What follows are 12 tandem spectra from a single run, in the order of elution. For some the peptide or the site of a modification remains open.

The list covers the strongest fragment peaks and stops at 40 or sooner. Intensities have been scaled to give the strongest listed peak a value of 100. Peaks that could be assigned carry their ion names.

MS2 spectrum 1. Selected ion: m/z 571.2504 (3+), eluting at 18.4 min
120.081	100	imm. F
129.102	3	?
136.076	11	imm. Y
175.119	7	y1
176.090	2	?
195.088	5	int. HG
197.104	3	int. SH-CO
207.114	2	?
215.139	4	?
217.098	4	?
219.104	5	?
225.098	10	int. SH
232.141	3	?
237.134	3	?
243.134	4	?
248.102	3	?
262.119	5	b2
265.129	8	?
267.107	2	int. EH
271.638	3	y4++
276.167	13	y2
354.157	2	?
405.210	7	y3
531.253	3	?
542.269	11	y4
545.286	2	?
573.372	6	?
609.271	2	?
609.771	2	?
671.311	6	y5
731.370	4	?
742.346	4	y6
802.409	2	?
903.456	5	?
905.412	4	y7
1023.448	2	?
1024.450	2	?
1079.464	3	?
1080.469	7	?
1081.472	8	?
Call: FNFSHGDYAEHETR isolated at M+2 [firm]

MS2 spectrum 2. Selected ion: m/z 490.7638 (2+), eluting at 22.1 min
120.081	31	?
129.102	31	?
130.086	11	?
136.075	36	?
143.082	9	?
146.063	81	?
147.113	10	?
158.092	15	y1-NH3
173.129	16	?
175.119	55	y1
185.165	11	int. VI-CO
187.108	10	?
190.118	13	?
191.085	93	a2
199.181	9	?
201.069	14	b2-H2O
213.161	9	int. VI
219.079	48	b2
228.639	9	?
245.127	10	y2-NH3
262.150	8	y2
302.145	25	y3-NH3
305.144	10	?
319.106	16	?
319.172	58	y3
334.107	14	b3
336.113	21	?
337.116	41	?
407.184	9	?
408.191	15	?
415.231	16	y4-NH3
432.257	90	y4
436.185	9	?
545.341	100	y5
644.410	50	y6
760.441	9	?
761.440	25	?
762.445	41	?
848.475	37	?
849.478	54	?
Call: MSDVIIGSR isolated at M+3 [firm]

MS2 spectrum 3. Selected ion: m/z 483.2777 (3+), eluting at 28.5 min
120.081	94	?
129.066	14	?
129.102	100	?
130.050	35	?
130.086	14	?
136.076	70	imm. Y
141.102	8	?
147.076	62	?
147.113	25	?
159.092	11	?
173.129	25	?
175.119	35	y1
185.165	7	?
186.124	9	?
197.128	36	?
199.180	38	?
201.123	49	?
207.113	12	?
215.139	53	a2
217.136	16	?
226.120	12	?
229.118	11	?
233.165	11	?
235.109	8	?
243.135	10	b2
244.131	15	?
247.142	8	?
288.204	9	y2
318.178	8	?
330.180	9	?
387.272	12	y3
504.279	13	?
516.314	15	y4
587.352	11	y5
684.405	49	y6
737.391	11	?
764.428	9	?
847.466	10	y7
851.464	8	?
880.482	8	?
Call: EILDKYPAEVLR isolated at M+2 [good]

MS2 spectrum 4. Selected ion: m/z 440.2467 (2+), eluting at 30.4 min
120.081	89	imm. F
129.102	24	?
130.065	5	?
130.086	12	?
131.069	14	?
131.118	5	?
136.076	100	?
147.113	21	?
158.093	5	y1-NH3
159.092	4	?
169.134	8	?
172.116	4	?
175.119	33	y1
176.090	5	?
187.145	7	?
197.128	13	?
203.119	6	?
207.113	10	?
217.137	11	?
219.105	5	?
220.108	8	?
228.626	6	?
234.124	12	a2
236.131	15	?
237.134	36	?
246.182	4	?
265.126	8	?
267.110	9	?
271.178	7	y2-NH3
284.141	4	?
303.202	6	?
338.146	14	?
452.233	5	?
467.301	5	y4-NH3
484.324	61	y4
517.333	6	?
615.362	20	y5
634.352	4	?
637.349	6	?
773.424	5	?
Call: NFMPVLR isolated at M+3 [good]

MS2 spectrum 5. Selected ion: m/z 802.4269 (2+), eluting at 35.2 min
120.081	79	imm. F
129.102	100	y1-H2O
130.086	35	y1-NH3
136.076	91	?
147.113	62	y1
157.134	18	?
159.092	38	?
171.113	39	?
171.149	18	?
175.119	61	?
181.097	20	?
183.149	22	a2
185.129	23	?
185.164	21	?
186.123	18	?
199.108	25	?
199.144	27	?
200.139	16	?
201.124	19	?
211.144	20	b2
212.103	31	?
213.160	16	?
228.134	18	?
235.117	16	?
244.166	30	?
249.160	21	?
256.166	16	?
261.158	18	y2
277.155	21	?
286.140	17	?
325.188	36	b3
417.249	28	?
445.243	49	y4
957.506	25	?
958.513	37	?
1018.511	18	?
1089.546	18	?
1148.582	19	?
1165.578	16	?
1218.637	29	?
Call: LPNLFGGSADLAPSNK isolated at M+3 [tentative]

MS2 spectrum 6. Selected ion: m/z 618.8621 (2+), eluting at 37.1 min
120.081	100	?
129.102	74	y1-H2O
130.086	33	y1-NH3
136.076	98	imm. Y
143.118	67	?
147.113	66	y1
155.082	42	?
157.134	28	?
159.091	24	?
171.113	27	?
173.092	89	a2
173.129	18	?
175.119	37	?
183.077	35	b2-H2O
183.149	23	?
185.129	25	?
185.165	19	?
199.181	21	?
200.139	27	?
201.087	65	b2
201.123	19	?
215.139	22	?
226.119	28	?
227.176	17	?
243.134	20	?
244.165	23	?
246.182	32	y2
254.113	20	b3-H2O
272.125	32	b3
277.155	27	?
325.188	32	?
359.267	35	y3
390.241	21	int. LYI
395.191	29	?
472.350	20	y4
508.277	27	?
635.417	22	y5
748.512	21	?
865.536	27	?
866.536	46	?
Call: EAAVDLYIIVK isolated at M+3 [firm]

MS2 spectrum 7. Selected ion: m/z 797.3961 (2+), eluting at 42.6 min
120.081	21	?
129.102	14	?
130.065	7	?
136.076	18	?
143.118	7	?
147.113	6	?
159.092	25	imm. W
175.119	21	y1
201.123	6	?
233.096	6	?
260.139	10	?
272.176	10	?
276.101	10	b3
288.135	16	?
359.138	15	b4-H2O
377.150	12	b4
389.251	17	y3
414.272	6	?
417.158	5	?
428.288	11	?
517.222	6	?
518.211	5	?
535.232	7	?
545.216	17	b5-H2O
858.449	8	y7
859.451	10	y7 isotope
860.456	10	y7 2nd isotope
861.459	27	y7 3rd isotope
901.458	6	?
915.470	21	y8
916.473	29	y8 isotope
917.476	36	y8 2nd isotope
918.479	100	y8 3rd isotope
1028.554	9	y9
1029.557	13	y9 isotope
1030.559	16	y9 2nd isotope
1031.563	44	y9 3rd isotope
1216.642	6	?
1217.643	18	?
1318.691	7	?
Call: SGMTWIGPWADTIR isolated at M+3 [good]; AGM[Oxidation]TWIGPWADTIR isolated at M+3 [speculative]
Another sequence also explains some of the peaks.

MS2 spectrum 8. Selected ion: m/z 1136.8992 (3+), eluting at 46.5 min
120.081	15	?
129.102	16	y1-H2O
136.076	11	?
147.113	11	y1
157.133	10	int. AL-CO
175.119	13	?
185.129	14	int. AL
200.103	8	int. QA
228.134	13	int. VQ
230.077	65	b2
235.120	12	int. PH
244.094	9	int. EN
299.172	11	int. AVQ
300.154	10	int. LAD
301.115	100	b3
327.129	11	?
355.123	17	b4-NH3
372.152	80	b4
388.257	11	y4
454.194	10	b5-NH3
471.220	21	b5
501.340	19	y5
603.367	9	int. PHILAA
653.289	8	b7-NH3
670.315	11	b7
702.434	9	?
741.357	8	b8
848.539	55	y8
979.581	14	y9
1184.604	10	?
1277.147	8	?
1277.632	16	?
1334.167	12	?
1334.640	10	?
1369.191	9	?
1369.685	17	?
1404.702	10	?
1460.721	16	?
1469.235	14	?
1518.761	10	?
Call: DNAAVQAALADLEAAC[Carbamidomethyl]KDENENLMPHILAAVK isolated at M+3 [speculative]; DNAAVQAALADLEAAC[Carbamidomethyl]KDEN[Deamidated]ENLMPHILAAVK isolated at M+2 [speculative]; DNAAVQAALADLEAAC[Carbamidomethyl]KDENEN[Deamidated]LMPHILAAVK isolated at M+2 [speculative]
Either deamidation, or the instrument picked a heavier isotope.

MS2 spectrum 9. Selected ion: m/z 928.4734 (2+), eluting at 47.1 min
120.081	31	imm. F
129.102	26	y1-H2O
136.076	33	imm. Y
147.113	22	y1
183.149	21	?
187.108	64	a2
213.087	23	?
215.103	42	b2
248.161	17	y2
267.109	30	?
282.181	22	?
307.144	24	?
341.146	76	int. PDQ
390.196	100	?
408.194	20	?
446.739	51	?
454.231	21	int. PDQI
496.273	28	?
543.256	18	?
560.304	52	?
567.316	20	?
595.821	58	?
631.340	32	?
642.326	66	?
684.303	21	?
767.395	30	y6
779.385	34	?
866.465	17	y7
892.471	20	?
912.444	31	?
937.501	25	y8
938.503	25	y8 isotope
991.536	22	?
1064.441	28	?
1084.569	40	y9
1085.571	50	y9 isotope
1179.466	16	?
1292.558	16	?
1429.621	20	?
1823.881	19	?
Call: DVTPDQIFAVYNELTK isolated at M+3 [good]

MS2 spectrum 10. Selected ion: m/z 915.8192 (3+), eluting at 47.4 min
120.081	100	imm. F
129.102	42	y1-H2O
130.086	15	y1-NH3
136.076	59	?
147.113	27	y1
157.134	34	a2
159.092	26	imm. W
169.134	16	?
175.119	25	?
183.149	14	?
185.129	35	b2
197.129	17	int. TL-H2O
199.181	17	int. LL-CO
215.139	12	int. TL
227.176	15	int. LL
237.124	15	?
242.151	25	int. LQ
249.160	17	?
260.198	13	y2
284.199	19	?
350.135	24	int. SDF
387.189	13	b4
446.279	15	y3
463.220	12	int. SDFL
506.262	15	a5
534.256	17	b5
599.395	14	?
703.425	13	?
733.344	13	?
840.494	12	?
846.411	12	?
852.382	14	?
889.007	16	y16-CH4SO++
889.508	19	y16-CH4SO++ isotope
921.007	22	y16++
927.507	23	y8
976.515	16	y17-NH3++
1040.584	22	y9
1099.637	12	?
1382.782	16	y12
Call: LASDFLQQPM[Oxidation]TLTQLLSHGSIWLK isolated at M+2 [tentative]; LASDFLQQ[Deamidated]PM[Oxidation]TLTQLLSHGSIWLK isolated at M+1 [speculative]; LASDFLQ[Deamidated]QPM[Oxidation]TLTQLLSHGSIWLK isolated at M+1 [speculative]
Either deamidation, or the instrument picked a heavier isotope.
Source protein: glucuronosyltransferase (UGT1A1, A0A8V0Y3D3)
Protein positions: 494-517

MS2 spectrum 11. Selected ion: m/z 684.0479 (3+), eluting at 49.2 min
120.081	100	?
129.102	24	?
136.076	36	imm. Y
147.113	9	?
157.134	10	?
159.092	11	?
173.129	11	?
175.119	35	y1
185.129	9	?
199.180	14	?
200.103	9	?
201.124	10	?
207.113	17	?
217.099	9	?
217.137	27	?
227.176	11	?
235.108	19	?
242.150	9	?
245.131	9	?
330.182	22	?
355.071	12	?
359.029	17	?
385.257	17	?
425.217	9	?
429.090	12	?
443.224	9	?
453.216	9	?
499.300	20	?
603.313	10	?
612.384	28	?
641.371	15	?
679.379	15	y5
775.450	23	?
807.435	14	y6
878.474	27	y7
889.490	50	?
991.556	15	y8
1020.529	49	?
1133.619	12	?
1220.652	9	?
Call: GSLM[Oxidation]GAIQGLLLAQYEVLR isolated at M+2 [good]

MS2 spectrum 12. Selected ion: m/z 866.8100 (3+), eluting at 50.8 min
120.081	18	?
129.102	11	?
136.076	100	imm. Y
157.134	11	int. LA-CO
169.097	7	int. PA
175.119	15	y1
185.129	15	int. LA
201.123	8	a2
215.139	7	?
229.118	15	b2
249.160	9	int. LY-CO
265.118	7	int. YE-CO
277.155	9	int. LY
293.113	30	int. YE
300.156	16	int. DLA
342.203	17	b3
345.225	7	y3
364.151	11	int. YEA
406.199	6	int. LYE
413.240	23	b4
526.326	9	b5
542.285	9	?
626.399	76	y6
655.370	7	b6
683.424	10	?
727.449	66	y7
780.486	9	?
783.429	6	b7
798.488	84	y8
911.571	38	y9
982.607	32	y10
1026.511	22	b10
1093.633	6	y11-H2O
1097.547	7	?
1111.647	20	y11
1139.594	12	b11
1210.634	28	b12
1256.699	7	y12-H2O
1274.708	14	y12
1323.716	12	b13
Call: IDLALEQGDALALYEALATPALGLR isolated at M+1 [firm]
Source protein: IQ motif containing GTPase activating protein 3 (IQGAP1, A0A8V0WZC4)
Protein positions: 344-368

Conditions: Peptides were produced with trypsin as the protease. Run on Q Exactive HF, fragmented with HCD.